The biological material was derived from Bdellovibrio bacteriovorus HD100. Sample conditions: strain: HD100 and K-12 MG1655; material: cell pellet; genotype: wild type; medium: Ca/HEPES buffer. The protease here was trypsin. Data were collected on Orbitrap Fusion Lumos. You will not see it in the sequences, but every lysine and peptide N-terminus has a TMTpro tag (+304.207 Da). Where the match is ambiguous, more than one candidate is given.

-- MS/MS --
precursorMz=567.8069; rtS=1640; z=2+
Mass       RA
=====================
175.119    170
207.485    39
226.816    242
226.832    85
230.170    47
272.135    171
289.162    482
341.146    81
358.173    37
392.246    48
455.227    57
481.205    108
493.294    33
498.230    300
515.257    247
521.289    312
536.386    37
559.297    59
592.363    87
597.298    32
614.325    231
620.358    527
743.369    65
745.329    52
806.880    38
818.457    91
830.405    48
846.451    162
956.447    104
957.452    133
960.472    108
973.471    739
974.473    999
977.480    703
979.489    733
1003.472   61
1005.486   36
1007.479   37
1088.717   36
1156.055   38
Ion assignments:
620.358  b3
289.162  y2
521.289  b2
498.230  y4-NH3
515.257  y4
614.325  y5
272.135  y2-NH3
175.119  y1
846.451  b5
818.457  a5
592.363  a3
341.146  int PEN
743.369  y6
559.297  p-NH3(2+)
392.246  b1
493.294  a2
597.298  y5-NH3
Likeliest peptide: SEVPENR
Chance of being right: 99%
Modified residues: only the fixed ones
Formula: C41[13C]7H80N12[15N]2O17
Monoisotopic mass: 1133.6001 Da
Explained intensity: 41%
Cleavages seen: 5 of 6
Protein: Glutathione hydrolase proenzyme (ggt, Q6MHR2)
Protein's organism: Bdellovibrio bacteriovorus
Observed mass: 1133.599 Da